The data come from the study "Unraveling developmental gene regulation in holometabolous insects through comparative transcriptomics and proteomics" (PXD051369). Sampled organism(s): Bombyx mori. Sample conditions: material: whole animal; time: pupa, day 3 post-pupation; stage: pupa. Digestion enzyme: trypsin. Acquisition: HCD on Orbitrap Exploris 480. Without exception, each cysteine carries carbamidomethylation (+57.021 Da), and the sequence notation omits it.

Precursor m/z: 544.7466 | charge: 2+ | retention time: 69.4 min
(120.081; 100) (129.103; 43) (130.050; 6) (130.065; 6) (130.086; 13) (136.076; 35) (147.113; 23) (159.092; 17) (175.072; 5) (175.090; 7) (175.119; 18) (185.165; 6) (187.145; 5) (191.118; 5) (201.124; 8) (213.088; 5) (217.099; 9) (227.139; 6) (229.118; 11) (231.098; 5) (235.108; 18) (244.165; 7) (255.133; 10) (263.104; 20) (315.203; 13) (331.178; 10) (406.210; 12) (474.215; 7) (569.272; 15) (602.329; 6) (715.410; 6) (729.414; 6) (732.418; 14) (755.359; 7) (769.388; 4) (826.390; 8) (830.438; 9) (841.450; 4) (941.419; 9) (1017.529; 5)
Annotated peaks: y1 147.11; y3 406.21; y4 569.27; y5 755.36; y6 826.39; y7 941.42; b2 263.10; y1-H2O 129.10; y1-NH3 130.09; y2-H2O 331.18; a2 235.11; F immonium 120.08; Y immonium 136.08; W immonium 159.09
Ranking:
  FDAWYGW[Oxidation]K	moderate
Precursor neutral mass: 1087.479 Da